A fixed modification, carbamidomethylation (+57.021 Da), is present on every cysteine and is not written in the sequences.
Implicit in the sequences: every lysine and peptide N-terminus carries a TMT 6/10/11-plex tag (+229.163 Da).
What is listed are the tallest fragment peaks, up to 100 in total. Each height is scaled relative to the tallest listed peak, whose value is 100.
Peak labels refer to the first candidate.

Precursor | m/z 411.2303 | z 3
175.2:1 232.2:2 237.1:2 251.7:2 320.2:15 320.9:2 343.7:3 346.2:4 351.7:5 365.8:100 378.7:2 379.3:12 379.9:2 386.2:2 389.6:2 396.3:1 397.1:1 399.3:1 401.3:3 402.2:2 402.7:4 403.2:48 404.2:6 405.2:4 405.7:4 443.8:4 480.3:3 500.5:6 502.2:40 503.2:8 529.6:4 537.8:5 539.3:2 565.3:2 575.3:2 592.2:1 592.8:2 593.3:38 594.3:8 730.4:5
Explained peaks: y3 +GNR at 346.2 | y4 +G at 403.2 | y5 +V at 502.2 | y6 2+ +H at 320.2 | b2 +YS at 480.3 | b3 +I at 593.3 | b4 +H at 730.4 | b4 2+ at 365.8 | b6 2+ +VG at 443.8 | b3-H2O at 575.3 | y4 isotope at 404.2 | y5 isotope at 503.2 | b3 isotope at 594.3
Putative IDs:
  YSIHVGGNR	99%
Precursor mass error: +1.5 ppm

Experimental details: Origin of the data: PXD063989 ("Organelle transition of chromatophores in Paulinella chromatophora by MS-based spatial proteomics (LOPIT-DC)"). Species: Paulinella chromatophora. Proteins were digested with trypsin. Instrument: Orbitrap Fusion Lumos (fragmentation by CID). Fragment masses are of low resolution, good to about 0.5 m/z.